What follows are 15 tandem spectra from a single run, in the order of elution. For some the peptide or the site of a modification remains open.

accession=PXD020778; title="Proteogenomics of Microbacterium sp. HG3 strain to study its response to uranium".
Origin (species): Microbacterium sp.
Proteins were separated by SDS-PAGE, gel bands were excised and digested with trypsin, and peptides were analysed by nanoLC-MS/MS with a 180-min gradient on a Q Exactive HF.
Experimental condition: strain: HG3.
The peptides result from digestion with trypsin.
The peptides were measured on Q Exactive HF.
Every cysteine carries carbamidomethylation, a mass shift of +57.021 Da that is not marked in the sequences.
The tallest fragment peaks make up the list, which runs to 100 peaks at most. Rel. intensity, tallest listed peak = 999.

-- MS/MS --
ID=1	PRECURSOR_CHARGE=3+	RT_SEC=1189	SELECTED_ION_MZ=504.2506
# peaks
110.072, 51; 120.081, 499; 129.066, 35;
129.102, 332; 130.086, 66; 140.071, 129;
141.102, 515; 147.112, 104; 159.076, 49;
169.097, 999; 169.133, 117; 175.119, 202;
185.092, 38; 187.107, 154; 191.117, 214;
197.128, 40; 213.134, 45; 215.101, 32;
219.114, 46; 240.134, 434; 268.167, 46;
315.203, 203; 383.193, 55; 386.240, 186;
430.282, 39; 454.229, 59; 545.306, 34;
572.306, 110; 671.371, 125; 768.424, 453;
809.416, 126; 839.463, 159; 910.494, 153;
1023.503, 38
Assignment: no confident match
Precursor neutral mass: 1509.730 Da

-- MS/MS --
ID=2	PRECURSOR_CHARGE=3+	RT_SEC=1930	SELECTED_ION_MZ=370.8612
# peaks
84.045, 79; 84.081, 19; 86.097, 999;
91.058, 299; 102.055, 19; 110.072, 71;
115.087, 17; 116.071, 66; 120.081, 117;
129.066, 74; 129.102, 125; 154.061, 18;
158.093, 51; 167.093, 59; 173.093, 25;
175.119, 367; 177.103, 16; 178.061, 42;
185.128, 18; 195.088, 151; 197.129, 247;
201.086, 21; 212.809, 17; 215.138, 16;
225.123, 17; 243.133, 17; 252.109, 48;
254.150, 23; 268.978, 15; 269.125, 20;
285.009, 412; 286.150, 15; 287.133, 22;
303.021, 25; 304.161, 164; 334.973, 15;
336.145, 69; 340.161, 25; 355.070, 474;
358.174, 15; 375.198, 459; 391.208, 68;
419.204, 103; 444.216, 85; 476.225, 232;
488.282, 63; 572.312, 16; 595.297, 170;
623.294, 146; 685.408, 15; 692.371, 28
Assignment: no peptide assigned
Precursor neutral mass: 1109.562 Da

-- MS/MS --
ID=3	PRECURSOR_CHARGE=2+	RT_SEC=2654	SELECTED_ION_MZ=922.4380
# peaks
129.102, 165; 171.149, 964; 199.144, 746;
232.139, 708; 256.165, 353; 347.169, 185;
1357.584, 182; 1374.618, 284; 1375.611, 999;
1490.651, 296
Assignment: LAAPLAPGVDGM(+15.99)CLDDGR
Conf.: 0.60
Precursor neutral mass: 1842.861 Da
Explained peaks: 232.139: y2; 347.169: y3; 256.165: b3

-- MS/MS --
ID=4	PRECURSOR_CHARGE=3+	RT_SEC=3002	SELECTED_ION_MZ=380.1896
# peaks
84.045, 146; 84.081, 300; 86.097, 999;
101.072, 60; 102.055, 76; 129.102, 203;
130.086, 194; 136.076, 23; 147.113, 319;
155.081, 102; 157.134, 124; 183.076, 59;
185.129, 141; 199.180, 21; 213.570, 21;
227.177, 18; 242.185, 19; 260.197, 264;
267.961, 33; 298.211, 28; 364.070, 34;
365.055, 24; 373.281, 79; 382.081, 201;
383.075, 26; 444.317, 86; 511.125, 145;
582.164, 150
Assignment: no peptide assigned
Precursor neutral mass: 1137.547 Da

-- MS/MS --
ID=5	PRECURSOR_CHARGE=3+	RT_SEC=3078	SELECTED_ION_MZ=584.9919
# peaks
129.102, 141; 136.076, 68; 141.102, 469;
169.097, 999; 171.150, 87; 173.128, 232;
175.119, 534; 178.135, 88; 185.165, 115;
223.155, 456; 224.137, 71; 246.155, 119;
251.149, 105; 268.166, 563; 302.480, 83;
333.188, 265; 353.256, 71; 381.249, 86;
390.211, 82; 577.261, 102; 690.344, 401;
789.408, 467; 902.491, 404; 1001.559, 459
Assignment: no confident match
Precursor neutral mass: 1751.954 Da

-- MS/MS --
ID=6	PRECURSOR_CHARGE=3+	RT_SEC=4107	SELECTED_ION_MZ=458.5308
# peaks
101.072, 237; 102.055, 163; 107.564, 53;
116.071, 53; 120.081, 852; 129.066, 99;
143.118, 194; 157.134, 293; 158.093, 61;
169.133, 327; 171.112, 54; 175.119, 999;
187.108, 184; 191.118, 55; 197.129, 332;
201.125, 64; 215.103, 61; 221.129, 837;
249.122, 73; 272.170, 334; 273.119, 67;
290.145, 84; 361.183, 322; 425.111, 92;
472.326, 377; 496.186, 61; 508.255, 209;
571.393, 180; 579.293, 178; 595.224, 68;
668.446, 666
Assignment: not identified
Precursor neutral mass: 1372.571 Da

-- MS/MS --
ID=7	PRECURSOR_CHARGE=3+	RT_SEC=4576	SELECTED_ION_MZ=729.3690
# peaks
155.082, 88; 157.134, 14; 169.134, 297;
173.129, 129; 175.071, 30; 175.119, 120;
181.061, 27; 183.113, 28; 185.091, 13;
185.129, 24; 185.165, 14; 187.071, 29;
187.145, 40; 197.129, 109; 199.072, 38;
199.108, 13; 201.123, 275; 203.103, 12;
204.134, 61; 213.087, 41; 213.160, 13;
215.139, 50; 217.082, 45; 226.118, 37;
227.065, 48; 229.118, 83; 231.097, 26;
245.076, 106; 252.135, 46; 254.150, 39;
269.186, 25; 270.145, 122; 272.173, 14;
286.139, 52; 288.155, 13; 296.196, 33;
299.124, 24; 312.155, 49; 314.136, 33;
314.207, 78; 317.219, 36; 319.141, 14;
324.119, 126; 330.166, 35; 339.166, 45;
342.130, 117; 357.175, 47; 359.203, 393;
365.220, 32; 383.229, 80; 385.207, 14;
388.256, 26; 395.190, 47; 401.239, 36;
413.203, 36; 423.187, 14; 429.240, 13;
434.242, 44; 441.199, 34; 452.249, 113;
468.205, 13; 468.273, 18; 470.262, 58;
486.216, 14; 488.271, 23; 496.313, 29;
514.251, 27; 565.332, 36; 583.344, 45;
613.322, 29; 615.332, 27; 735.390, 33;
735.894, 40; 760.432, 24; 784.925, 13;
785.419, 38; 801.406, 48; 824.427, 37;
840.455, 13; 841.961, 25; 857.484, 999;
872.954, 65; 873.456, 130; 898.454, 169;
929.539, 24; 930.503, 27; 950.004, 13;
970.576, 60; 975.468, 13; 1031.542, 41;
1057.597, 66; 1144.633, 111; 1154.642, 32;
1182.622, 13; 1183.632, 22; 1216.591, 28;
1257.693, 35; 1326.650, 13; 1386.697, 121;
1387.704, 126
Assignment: EDPVPGVTGELVSGAFRDPSR selected as M+1
Conf.: 0.90
Elemental formula: C94H149N27O33 | Precursor neutral mass: 2185.085 Da (M+1 peak)
Explained peaks: 175.119: y1; 359.203: y3; 824.427: y16++; 872.954: y17++; 245.076: b2; 342.130: b3; 441.199: b4; 975.468: y9-NH3; 227.065: b2-H2O; 324.119: b3-H2O; 423.187: b4-H2O; 217.082: a2; 314.136: a3; 413.203: a4; 873.456: y17++ 13C
Likely co-fragmented peptide: SLLSSIPGAAVTSVR (2+, m/z 729.42): 201.123: b2; 314.207: b3; 401.239: b4; 488.271: b5; 760.432: y8; 857.484: y9; 970.576: y10; 1057.597: y11; 1144.633: y12

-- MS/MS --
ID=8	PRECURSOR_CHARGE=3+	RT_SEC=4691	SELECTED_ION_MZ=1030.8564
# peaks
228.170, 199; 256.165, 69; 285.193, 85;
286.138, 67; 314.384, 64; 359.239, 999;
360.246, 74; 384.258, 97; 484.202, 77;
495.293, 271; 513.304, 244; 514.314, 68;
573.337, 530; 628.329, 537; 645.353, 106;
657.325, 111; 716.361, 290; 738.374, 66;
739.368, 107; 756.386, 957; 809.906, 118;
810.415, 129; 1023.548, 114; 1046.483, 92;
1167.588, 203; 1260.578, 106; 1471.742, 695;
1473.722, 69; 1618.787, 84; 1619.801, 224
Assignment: no confident match
Precursor neutral mass: 3089.547 Da
Several fragments fit a peptide of similar m/z: VGVKEDQPGLGYLDPVTGDRTGFDVDIAR (3+, m/z 1030.52): 256.165: b3; 359.239: y3; 384.258: b4; 513.304: b5; 573.337: y5; 628.329: b6; 756.386: b7; 1023.548: b10; 1471.742: b14

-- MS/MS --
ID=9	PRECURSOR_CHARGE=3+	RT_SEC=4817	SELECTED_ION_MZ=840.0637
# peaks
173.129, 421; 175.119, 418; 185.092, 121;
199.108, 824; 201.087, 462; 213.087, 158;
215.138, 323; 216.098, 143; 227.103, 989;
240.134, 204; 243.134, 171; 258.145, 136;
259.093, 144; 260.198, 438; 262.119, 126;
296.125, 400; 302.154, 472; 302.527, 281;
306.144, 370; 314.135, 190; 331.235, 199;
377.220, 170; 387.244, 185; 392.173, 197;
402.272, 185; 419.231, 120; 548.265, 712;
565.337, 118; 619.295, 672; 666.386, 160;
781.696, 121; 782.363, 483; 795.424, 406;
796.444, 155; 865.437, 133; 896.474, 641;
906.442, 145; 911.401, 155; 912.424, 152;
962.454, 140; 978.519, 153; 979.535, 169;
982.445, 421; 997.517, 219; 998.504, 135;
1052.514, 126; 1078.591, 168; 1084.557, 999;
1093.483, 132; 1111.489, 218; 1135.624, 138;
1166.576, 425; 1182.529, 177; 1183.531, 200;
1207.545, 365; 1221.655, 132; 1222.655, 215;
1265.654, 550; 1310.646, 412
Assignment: none found
Precursor neutral mass: 2517.169 Da

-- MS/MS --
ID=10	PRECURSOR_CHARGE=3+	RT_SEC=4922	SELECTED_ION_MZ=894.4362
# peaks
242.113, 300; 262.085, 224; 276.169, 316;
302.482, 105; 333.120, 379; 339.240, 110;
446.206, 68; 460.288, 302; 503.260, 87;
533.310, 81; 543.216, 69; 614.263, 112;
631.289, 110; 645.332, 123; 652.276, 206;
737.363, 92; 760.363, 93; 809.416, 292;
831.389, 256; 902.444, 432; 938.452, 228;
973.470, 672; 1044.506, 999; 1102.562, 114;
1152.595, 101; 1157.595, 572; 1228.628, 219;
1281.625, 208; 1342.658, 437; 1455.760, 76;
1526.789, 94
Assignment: unassigned
Precursor neutral mass: 2680.287 Da
Several fragments fit a peptide of similar m/z: TCALNALAAAADAAGGVDR (2+, m/z 894.44): 262.085: b2; 333.120: b3; 446.206: b4; 503.260: y5; 631.289: b6; 645.332: y7; 760.363: y8; 973.470: y11; 1044.506: y12; 1157.595: y13; 1228.628: y14; 1455.760: y16; 1526.789: y17

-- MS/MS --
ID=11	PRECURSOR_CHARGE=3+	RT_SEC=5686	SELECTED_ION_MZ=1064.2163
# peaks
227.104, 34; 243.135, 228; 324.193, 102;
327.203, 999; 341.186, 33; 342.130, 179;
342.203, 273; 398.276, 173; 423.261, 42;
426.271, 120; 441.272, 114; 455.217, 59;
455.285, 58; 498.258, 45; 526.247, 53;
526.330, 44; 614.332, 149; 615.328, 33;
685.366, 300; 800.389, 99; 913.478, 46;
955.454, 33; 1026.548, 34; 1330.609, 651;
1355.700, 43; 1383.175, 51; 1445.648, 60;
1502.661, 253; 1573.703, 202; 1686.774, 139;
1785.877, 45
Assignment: no confident match
Precursor neutral mass: 3189.627 Da
Several fragments fit a peptide of similar m/z: IVNVPEDLAPDELTAEKAQELIDAPVAGDR (3+, m/z 1063.55): 327.203: b3; 426.271: b4; 685.366: y7; 800.389: y8; 913.478: y9

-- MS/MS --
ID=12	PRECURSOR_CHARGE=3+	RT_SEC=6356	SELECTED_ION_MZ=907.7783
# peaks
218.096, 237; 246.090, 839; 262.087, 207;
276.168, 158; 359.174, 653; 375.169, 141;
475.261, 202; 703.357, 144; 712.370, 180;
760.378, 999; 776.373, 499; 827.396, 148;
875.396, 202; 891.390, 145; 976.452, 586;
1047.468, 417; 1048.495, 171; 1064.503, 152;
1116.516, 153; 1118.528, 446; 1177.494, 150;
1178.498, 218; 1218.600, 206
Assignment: no peptide assigned
Precursor neutral mass: 2720.313 Da
Several fragments fit a peptide of similar m/z: NMITGAAQM(+15.99)DGAILVVAATDGPMAQTR (3+, m/z 907.11): 246.090: b2; 276.168: y2; 359.174: b3; 475.261: y4; 703.357: y6; 760.378: y7; 976.452: y9; 1118.528: y11; 1177.494: b12

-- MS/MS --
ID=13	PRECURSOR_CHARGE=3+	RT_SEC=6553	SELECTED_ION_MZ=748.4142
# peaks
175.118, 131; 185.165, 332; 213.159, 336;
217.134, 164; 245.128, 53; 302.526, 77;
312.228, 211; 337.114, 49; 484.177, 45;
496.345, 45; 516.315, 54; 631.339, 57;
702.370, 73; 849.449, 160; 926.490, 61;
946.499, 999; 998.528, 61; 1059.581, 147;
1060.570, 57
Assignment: no reliable match
Precursor neutral mass: 2242.221 Da

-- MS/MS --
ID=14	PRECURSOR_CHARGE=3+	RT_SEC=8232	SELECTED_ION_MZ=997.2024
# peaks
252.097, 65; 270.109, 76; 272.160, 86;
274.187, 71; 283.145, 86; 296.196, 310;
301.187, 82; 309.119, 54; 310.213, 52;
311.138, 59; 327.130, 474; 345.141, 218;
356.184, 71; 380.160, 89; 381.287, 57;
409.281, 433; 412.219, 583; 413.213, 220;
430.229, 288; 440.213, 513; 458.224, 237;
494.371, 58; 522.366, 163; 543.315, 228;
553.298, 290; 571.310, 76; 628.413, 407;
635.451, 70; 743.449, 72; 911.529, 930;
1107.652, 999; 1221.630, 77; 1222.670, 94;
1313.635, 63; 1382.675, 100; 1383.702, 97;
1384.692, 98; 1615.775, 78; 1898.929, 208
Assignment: not identified
Precursor neutral mass: 2988.585 Da

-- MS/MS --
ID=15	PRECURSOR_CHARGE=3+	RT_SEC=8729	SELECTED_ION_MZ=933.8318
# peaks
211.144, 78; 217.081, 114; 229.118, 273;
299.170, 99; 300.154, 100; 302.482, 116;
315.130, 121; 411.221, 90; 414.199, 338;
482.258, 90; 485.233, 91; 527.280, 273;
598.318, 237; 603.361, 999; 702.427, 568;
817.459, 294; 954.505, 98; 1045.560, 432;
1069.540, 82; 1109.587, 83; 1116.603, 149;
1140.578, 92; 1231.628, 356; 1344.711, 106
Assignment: unknown
Precursor neutral mass: 2798.474 Da